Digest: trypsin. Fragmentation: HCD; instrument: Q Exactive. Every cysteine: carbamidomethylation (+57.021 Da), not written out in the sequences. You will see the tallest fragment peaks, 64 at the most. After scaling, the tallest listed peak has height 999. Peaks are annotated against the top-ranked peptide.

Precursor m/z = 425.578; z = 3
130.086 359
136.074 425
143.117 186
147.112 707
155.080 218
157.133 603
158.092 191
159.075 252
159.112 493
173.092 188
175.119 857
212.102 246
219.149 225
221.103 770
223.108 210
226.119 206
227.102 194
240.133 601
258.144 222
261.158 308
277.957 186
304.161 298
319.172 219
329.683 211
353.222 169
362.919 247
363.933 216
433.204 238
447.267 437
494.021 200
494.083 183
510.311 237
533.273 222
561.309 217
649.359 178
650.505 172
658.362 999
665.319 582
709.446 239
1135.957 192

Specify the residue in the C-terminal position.
That is arginine (R).

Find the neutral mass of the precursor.
Neutral mass = 3 × (m/z − 1.00728) = 1273.712 Da.

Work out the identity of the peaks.
y_1 (175.119) | y_3 (319.172) | y_4 (447.267) | y_5 (561.309) | y_6 (658.362) | y_6^2 (329.683) | b_2 (258.144) | y_1-17 (158.092) | b_2-18 (240.133) | b_3-18 (353.222)

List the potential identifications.
EKIFVPNKGSR
Posterior probability: 99%
Next best: nothing close

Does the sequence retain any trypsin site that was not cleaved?
2, namely after K2 and K8.